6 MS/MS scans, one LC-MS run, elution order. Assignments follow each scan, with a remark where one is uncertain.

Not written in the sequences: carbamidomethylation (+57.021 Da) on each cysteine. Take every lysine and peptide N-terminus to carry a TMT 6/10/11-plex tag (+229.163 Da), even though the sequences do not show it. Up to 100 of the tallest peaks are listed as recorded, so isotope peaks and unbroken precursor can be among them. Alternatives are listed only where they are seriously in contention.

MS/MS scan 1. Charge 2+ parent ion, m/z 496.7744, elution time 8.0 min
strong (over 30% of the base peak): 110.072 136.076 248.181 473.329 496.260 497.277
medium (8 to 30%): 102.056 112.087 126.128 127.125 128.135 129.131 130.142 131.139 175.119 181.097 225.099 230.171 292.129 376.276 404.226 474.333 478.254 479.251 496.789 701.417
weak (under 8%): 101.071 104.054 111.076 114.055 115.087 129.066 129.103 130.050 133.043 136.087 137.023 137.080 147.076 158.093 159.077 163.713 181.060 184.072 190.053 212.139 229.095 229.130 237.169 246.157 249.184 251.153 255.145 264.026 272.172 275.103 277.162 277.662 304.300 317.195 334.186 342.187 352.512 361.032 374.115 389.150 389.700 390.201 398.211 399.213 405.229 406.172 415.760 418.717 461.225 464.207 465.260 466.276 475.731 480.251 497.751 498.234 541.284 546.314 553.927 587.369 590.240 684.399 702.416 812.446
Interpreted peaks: -
Interpretation: no reliable match

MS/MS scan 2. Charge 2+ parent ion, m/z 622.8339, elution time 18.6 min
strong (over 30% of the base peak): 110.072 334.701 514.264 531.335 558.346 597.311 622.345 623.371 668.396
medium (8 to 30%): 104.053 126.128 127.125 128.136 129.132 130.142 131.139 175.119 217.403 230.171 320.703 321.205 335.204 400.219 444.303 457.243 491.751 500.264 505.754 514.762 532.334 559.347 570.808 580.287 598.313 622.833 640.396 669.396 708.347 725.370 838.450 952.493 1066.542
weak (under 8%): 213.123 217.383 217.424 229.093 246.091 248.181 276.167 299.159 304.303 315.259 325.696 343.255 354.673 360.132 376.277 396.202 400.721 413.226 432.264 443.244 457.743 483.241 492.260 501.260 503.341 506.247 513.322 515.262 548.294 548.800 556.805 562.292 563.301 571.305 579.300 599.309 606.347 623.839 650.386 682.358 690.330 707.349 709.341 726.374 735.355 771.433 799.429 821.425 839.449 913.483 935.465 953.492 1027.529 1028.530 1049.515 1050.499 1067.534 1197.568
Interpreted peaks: -
Interpretation: unknown
Several fragments fit a peptide of similar m/z: LTSHMNNLQPSHTR (3+, m/z 622.33): y1 175.119, y2 276.167, y3 413.226, b2 444.303, b3 531.335, y5 597.311, b4 668.396, y6 725.370, b5 799.429, y7 838.450, y8 952.493, y9 1066.542

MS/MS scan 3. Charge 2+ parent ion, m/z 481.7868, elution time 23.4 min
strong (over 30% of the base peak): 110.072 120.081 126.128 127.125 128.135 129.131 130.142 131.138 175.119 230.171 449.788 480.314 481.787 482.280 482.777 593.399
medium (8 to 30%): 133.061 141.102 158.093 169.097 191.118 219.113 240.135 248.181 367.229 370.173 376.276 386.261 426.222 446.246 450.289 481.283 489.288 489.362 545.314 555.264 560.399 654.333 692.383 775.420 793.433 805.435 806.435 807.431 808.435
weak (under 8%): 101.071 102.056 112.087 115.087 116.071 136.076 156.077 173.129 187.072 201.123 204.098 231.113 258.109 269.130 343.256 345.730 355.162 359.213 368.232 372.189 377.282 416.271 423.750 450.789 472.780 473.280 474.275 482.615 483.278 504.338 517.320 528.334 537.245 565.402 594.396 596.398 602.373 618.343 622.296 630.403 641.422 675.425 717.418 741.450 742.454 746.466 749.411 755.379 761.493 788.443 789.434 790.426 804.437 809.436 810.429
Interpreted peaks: -
Interpretation: unassigned

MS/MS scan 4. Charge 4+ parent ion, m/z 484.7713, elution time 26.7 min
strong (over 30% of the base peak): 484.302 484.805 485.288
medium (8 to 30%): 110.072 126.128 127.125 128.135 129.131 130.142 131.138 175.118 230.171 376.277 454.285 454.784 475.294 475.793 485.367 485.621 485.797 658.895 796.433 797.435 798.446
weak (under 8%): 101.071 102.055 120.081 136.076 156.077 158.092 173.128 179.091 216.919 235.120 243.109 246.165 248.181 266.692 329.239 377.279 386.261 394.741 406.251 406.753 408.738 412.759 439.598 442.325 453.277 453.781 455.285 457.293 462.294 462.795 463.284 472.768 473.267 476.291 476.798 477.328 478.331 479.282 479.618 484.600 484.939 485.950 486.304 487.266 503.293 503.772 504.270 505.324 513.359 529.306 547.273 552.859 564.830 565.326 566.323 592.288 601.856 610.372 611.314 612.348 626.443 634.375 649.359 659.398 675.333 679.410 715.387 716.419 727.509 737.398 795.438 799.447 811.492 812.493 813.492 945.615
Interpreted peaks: -
Interpretation: no reliable match

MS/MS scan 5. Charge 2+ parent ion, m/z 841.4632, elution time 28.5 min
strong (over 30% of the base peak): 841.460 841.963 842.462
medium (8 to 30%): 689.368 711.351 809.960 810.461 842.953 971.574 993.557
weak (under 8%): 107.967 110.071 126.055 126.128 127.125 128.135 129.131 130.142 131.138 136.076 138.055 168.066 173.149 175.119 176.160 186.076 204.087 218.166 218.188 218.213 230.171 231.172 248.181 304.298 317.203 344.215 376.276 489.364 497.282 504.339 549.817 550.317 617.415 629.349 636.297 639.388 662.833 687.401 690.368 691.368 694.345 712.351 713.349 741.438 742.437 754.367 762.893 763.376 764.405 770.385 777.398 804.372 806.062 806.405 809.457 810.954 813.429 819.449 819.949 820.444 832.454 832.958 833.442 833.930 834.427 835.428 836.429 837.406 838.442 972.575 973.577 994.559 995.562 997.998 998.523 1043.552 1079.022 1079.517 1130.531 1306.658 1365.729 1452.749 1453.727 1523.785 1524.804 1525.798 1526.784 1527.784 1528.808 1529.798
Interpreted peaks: -
Interpretation: no reliable match

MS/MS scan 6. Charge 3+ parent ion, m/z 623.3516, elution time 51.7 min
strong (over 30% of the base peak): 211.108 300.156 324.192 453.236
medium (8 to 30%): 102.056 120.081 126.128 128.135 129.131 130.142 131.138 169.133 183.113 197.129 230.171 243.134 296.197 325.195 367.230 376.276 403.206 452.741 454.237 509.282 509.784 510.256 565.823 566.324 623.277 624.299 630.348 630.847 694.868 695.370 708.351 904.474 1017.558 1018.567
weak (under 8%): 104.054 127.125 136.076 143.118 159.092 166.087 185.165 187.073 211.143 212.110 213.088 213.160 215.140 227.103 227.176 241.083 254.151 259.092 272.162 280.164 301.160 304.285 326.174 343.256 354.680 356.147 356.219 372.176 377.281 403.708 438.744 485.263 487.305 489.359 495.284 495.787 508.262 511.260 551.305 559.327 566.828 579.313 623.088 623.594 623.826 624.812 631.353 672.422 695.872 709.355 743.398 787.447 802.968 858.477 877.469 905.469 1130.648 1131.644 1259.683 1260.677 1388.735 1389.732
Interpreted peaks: -
Interpretation: not identified

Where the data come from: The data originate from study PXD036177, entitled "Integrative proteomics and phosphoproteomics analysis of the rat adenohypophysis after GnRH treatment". Taxonomy: Rattus norvegicus. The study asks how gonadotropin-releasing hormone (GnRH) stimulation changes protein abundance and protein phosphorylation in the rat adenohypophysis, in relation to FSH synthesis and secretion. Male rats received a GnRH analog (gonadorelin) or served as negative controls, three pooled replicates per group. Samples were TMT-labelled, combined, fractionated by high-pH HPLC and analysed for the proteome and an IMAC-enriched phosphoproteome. Conditions of this sample: material: adenohypophysis; multiplexed conditions: negative control and GnRH (gonadorelin) treated. Digested with trypsin. Instrument and fragmentation method: Q Exactive HF, HCD.